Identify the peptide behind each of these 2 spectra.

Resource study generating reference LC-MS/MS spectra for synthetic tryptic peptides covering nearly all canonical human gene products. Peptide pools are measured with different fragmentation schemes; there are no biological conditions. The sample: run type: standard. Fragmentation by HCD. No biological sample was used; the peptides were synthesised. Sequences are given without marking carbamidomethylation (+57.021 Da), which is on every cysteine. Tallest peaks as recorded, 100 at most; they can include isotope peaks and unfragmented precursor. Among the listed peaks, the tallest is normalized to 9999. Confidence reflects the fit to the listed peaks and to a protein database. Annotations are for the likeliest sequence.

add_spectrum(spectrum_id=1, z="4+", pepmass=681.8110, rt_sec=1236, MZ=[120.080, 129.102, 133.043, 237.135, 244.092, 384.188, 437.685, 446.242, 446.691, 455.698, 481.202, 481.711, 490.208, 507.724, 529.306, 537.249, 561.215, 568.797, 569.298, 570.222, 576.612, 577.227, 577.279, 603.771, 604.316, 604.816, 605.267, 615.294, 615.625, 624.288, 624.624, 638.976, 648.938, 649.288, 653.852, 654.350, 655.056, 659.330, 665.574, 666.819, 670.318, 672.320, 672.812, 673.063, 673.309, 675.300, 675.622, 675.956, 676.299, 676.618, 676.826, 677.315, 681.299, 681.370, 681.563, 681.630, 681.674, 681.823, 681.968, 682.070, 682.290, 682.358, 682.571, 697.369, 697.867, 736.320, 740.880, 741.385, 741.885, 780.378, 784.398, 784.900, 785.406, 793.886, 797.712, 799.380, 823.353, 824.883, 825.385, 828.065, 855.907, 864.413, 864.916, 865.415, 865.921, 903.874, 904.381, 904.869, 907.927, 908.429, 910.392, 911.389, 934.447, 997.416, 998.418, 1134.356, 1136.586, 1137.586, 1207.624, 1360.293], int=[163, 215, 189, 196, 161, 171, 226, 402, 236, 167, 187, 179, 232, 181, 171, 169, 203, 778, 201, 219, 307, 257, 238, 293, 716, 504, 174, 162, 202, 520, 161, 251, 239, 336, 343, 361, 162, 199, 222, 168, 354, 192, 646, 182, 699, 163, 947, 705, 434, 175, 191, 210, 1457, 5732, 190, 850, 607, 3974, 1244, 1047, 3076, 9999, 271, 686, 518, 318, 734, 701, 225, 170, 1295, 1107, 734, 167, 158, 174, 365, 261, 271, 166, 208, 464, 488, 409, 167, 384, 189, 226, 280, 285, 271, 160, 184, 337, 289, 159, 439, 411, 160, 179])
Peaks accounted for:
m/z 446.242: y4
m/z 1136.586: y10
m/z 568.797: y10²⁺
m/z 1207.624: y11 +A
m/z 604.316: y11²⁺
m/z 653.852: y12²⁺ +V
m/z 697.369: y13²⁺ +S
m/z 740.880: y14²⁺ +S
m/z 784.398: y15²⁺ +S
m/z 864.413: y16²⁺ +C
m/z 576.612: y16³⁺
m/z 907.927: y17²⁺ +S
m/z 649.288: b7
m/z 736.320: b8 +S
m/z 823.353: b9 +S
m/z 910.392: b10 +S
m/z 455.698: b10²⁺
m/z 997.416: b11 +S
m/z 129.102: y1-H2O
m/z 855.907: y16-NH3²⁺
m/z 446.691: b10-H2O²⁺
m/z 490.208: b11-H2O²⁺
m/z 570.222: b12-H2O²⁺
m/z 677.315: p-H2O⁴⁺
m/z 384.188: int APSQ
m/z 133.043: imm. C(cam)
m/z 569.298: y10²⁺ isotope
m/z 604.816: y11²⁺ isotope
m/z 654.350: y12²⁺ isotope
m/z 697.867: y13²⁺ isotope
m/z 741.385: y14²⁺ isotope
m/z 741.885: y14²⁺ 2nd isotope
m/z 784.900: y15²⁺ isotope
m/z 785.406: y15²⁺ 2nd isotope
m/z 864.916: y16²⁺ isotope
m/z 865.415: y16²⁺ 2nd isotope
m/z 865.921: y16²⁺ 3rd isotope
m/z 908.429: y17²⁺ isotope
m/z 911.389: b10 isotope
m/z 998.418: b11 isotope
m/z 1137.586: y10 isotope
Best match: GRSSSSSSSSSCSSSVAPSQHLQPMAK
Estimated probability: 99%
Not ruled out: none found
Precursor error: -3.3 ppm
Neutral mass: 2723.215 Da

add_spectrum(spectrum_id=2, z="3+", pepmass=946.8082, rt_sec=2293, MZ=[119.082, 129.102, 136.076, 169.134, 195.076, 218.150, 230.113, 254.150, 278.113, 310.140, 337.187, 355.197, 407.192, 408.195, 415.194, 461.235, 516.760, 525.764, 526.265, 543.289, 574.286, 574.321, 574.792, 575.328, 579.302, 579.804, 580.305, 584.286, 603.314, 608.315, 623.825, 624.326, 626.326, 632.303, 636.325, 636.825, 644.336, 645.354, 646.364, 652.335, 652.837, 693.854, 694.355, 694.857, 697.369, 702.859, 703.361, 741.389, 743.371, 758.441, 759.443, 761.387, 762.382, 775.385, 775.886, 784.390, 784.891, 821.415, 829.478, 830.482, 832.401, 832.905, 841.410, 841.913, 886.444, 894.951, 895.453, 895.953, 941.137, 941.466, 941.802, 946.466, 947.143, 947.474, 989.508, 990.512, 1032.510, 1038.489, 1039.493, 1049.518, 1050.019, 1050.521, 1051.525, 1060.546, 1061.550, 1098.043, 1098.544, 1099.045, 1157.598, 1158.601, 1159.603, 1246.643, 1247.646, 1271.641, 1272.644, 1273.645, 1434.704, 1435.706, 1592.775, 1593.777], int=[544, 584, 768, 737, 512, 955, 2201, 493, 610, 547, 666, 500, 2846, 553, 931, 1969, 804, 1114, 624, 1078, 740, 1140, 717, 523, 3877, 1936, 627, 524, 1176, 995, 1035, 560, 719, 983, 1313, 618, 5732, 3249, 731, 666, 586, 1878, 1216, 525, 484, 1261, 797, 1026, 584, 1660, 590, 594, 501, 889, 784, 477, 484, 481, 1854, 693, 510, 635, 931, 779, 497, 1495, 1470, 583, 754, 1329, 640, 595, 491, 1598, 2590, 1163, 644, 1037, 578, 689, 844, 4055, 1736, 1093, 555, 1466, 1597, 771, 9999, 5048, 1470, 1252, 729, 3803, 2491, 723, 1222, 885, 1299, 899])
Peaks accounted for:
m/z 218.150: y2 +AK
m/z 461.235: y4 +NE
m/z 574.321: y5 +L
m/z 645.354: y6 +A
m/z 758.441: y7 +L
m/z 829.478: y8 +A
m/z 989.508: y9 +C
m/z 1060.546: y10 +A
m/z 1157.598: y11 +P
m/z 579.302: y11²⁺
m/z 1271.641: y12 +N
m/z 636.325: y12²⁺
m/z 1434.704: y13 +Y
m/z 1592.775: y15 +GT
m/z 894.951: y17²⁺ +PV
m/z 1049.518: y20²⁺ +PPD
m/z 1098.043: y21²⁺ +P
m/z 230.113: b2 +TQ
m/z 415.194: b4 +GQ
m/z 543.289: b5 +K
m/z 644.336: b6 +T
m/z 741.389: b7 +P
m/z 1050.521: b10 +PPD
m/z 525.764: b10²⁺
m/z 574.286: b11²⁺ +P
m/z 1246.643: b12 +V
m/z 623.825: b12²⁺
m/z 652.335: b13²⁺ +G
m/z 702.859: b14²⁺ +T
m/z 784.390: b15²⁺ +Y
m/z 841.410: b16²⁺ +N
m/z 129.102: y1-H2O
m/z 886.444: y17-NH3²⁺
m/z 626.326: b6-H2O
m/z 821.415: b8-NH3
m/z 1032.510: b10-H2O
m/z 516.760: b10-H2O²⁺
m/z 693.854: b14-H2O²⁺
m/z 775.385: b15-H2O²⁺
m/z 832.401: b16-H2O²⁺
m/z 832.905: b16-NH3²⁺
m/z 941.137: p-NH3³⁺
m/z 254.150: int PVG
m/z 278.113: int YN
m/z 310.140: int PPD
m/z 355.197: int PVGT
m/z 407.192: int PPPD
m/z 584.286: int PACALA
m/z 603.314: int PPPDPV
m/z 632.303: int PVGTYN
m/z 136.076: imm. Y
m/z 408.195: int PPPD isotope
m/z 526.265: b10²⁺ isotope
m/z 574.792: b11²⁺ isotope
m/z 575.328: y5 isotope
m/z 579.804: y11²⁺ isotope
m/z 580.305: y11²⁺ 2nd isotope
m/z 624.326: b12²⁺ isotope
m/z 636.825: y12²⁺ isotope
m/z 652.837: b13²⁺ isotope
m/z 694.355: b14-H2O²⁺ isotope
m/z 694.857: b14-H2O²⁺ 2nd isotope
m/z 703.361: b14²⁺ isotope
m/z 759.443: y7 isotope
m/z 775.886: b15-H2O²⁺ isotope
m/z 784.891: b15²⁺ isotope
m/z 830.482: y8 isotope
m/z 841.913: b16²⁺ isotope
m/z 895.453: y17²⁺ isotope
m/z 895.953: y17²⁺ 2nd isotope
m/z 941.466: p-NH3³⁺ isotope
m/z 941.802: p-NH3³⁺ 2nd isotope
m/z 990.512: y9 isotope
m/z 1050.019: y20²⁺ isotope
m/z 1051.525: b10 isotope
m/z 1061.550: y10 isotope
m/z 1098.544: y21²⁺ isotope
m/z 1099.045: y21²⁺ 2nd isotope
m/z 1158.601: y11 isotope
m/z 1159.603: y11 2nd isotope
m/z 1247.646: b12 isotope
m/z 1272.644: y12 isotope
m/z 1273.645: y12 2nd isotope
m/z 1435.706: y13 isotope
m/z 1593.777: y15 isotope
Best match: TQGQKTPPPDPVGTYNPACALALNEAK
Estimated probability: 99%
Not ruled out: none found
Precursor error: +0.3 ppm
Neutral mass: 2837.403 Da